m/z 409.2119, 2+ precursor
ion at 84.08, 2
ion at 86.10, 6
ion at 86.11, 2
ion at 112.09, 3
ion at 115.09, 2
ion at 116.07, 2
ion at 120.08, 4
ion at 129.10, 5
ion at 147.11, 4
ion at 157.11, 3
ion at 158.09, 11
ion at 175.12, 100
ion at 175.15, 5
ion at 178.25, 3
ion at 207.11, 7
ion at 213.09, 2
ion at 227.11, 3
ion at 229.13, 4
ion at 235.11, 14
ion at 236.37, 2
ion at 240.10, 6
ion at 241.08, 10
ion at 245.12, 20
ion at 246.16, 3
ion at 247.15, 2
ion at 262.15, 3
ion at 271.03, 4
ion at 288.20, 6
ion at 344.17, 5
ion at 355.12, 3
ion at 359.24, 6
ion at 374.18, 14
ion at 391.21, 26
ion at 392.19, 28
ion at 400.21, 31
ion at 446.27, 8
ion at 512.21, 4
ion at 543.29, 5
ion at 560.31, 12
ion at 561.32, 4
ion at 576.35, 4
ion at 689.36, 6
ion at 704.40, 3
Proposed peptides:
1. QENSLAR [99%]
Modifications: none
Elemental formula: C32H56N12O13
Precursor mass error: +0.3 ppm
Intensity explained: 55%
Bonds covered: 6 of 6
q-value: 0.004
Peptide ends: one end was not made by the enzyme
Order not fixed by the main ion series: none
Assigned peaks:
* 175.12 = y1
* 246.16 = y2
* 359.24 = y3
* 446.27 = y4
* 560.31 = y5
* 689.36 = y6
* 157.11 = y1-H2O
* 158.09 = y1-NH3
* 229.13 = y2-NH3
* 543.29 = y5-NH3
* 240.10 = b2-H2O
* 241.08 = b2-NH3
* 355.12 = b3-NH3
* 400.21 = p-H2O(2+)
* 86.10 = Imm-L/I
* 112.09 = Imm-R-NH3

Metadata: Conditions of this sample: organism: Saccharomyces cerevisiae. The digesting enzyme was trypsin. Fragmentation: HCD.